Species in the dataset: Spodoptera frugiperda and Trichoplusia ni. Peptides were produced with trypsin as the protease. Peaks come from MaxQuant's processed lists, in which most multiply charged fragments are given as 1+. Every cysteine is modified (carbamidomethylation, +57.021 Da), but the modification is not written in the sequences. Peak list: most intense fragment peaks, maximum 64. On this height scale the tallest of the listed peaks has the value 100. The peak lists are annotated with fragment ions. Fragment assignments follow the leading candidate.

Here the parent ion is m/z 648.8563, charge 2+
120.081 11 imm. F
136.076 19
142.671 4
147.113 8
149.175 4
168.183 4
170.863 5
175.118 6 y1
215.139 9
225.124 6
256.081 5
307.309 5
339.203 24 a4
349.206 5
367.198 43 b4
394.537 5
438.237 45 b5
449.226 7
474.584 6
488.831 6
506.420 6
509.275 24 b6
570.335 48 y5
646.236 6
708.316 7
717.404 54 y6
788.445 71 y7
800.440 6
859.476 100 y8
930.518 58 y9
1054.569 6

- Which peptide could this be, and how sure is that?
  * [-17.0265]-QAALAAAFPQGIR (confidence 99%)

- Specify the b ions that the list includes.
  b4, b5 and b6.

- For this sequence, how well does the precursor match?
  The calculated m/z equals 648.8566; accordingly, the error equals -0.4 ppm.